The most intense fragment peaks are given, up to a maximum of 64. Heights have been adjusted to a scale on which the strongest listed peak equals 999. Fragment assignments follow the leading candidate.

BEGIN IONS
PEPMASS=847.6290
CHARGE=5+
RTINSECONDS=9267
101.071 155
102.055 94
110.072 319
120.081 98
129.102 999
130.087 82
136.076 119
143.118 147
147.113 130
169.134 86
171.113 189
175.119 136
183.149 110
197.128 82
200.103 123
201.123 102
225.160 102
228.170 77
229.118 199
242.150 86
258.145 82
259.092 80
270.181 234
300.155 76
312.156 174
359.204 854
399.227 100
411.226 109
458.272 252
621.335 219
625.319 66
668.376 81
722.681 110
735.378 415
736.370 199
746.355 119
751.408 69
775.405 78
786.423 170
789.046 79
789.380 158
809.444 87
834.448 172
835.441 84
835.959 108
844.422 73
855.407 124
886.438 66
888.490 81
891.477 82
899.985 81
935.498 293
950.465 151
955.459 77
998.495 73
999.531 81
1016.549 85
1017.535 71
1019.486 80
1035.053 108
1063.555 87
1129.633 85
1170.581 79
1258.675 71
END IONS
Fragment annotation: [(101.07, "Imm-Q"), (102.06, "Imm-E"), (110.07, "Imm-H"), (129.10, "y1-H2O"), (130.09, "y1-NH3"), (147.11, "y1"), (228.17, "b2"), (258.15, "y2-NH3"), (300.16, "int(VAE)"), (722.68, "b18 3+"), (746.36, "b19 3+"), (775.41, "y6"), (786.42, "y13 2+"), (789.05, "b20 3+"), (789.38, "b20 3+ isotope"), (835.96, "y14 2+"), (855.41, "b22 3+"), (886.44, "b15 2+"), (888.49, "y7"), (891.48, "y15-NH3 2+"), (899.99, "y15 2+"), (935.50, "y16 2+"), (950.47, "b16 2+"), (999.53, "y17 2+"), (1016.55, "y8"), (1035.05, "y18 2+"), (1129.63, "y9"), (1258.68, "y10")]
ID: KVEELQAC[Carbamidomethyl]VETARQEQHEAQAQVAELELQLRSEQQK (90%)
PTMs: carbamidomethylation on C8
Calculated monoisotopic mass: 4233.1084 Da
Backbone bonds with an ion: 15 of 35
Source protein: Nuclear mitotic apparatus protein 1 (NUMA1, Q14980)
Location: 651-686
Observed mass: 4233.109 Da

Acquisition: The biological material was derived from Homo sapiens. Digested with trypsin. The data were collected using HCD fragmentation.